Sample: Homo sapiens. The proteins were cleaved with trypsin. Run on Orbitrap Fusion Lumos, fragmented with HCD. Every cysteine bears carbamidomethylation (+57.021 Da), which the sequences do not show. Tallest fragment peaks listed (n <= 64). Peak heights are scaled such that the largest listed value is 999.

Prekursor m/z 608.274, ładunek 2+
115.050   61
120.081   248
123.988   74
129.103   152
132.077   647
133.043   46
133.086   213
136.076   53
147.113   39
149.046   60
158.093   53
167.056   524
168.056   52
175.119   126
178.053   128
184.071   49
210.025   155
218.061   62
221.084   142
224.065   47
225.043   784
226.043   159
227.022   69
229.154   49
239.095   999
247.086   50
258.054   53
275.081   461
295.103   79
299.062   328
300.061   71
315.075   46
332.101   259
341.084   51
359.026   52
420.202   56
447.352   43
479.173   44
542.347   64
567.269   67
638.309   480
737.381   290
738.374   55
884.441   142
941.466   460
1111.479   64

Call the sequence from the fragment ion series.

The precursor has m/z 608.274 and charge 2+, which gives a neutral mass of 1214.533 Da.

Take water plus a proton (19.018) as the start and read the y series from the C-terminus:
y1 175.119: +156.101 = R
y3 420.202: +245.083 = possibly M + N (order not shown)
y4 567.269: +147.067 = F
y5 638.309: +71.040 = A
y6 737.381: +99.072 = V
y7 884.441: +147.060 = F
y8 941.466: +57.025 = G
MH+ exceeds the last y ion by 274.07, corresponding to possibly C(+57.02) + N (order not shown)

b fragments, read from the N-terminus, starting with one proton (1.007):
b2 275.081: +274.074 = possibly C(+57.02) + N (order not shown)
b3 332.101: +57.020 = G
b4 479.173: +147.072 = F

Reading, N- to C-terminus: <274.074>GFVAF<245.083>R (unresolved stretches are given as masses).

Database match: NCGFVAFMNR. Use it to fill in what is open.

NC(+57.02) accounts for the 274.074 gap (calc. 274.074).
MN accounts for the 245.083 gap (calc. 245.083).
Peptide mass: 1214.532 Da (calculated).

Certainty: 0.99
Fragment matches: [(120.081, "Imm-F"), (133.043, "Imm-C(cam)"), (158.093, "y1-NH3"), (175.119, "y1"), (247.086, "a2"), (258.054, "b2-NH3"), (275.081, "b2"), (315.075, "b3-NH3"), (332.101, "b3"), (420.202, "y3"), (479.173, "b4"), (567.269, "y4"), (638.309, "y5"), (737.381, "y6"), (884.441, "y7"), (941.466, "y8")]